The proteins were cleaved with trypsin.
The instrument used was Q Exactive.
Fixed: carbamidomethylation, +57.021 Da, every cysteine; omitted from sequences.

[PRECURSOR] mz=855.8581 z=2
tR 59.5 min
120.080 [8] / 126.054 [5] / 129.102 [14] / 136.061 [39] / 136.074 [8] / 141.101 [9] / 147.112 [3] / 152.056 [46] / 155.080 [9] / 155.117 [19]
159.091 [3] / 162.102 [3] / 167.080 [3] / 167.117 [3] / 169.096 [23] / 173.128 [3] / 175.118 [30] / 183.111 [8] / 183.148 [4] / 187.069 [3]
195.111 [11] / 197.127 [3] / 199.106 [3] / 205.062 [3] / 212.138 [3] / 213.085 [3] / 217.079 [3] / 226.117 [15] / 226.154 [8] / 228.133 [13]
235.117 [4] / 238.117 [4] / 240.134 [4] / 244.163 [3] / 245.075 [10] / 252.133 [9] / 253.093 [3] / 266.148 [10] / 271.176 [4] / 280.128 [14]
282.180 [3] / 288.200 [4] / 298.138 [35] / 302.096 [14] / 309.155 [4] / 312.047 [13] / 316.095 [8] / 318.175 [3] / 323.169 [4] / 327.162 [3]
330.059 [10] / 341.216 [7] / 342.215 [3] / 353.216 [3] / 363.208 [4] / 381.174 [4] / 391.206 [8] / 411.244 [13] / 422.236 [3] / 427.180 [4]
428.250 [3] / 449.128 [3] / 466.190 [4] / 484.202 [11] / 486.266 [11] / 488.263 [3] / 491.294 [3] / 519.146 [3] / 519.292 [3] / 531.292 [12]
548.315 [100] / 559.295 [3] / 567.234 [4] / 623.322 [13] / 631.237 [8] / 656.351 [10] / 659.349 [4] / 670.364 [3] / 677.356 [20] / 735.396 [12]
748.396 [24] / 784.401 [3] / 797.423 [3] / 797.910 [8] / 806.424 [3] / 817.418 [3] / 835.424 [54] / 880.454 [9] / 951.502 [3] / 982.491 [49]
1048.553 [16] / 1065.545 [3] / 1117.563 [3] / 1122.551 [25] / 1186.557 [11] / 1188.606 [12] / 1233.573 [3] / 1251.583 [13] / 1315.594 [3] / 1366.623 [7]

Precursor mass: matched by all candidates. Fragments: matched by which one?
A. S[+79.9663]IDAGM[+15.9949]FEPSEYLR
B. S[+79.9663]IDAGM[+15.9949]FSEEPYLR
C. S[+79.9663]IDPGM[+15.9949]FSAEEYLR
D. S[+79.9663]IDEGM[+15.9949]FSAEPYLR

The peptide is S[+79.9663]IDEGM[+15.9949]FSAEPYLR (D). Counting the matched b and y ions gives 3 for A, 5 for B, 3 for C and 9 for D.

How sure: 0.99
Fragment matches:
mz,ion
120.08,imm F
136.07,imm Y
175.12,y1
183.11,b2-H3PO4
253.09,a2
271.18,y2-NH3
288.20,y2
298.14,b3-H3PO4
302.10,int. DEG
427.18,b4-H3PO4
449.13,int. DEGM[+15.9949]
484.20,b5-H3PO4
531.29,y4-NH3
548.32,y4
631.24,b6-H3PO4
659.35,y5-H2O
677.36,y5
748.40,y6
817.42,y7-H2O
835.42,y7
982.49,y8
1122.55,y10-CH4SO
1186.56,y10
1251.58,y11-CH4SO
1315.59,y11
1366.62,y12-CH4SO